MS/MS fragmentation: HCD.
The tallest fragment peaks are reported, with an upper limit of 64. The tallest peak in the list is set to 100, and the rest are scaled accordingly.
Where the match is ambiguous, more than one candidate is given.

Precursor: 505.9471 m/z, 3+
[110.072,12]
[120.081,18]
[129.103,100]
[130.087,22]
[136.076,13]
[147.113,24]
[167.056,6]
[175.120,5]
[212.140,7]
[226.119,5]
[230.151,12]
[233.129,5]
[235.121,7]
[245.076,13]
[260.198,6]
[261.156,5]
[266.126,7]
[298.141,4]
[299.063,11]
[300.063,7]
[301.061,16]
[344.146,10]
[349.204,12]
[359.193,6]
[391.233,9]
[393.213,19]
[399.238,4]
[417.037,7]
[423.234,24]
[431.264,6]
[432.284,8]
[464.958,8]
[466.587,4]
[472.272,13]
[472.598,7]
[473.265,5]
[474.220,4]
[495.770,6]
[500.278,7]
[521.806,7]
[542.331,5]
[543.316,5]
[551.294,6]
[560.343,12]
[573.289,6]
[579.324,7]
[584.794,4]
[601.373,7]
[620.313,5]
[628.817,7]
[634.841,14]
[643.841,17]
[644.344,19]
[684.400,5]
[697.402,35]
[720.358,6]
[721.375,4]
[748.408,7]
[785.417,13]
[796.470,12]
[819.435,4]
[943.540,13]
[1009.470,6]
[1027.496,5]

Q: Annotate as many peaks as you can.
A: immonium H (110.07), immonium F (120.08), y1-H2O+ (129.10), y1-NH3+ (130.09), y1+ (147.11), b2-H2O+ (212.14), b2+ (230.15), internal-ED (245.08), y2+ (260.20), internal-HQ (266.13), internal-EDV (344.15), y6++ (349.20), b3+ (359.19), y4+ (432.28), y8++ (472.27), b4+ (474.22), y9++ (521.81), y5-H2O+ (542.33), y5-NH3+ (543.32), y5+ (560.34), b5+ (573.29), y10++ (579.32), b11++ (628.82), y11-H2O++ (634.84), y11++ (643.84), y11++ M+1 (644.34), y6+ (697.40), b6+ (720.36), y7+ (796.47), y8+ (943.54)

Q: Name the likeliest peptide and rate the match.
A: TKEDVFVHQTAIK
Confidence: 0.99

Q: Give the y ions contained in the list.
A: y1, y2, y4, y5, y6, y7, y8, y9, y10 and y11.

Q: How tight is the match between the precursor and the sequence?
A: The calculated m/z comes out at 505.9437, for an error of +6.7 ppm.

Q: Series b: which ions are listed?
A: b2, b3, b4, b5, b6 and b11.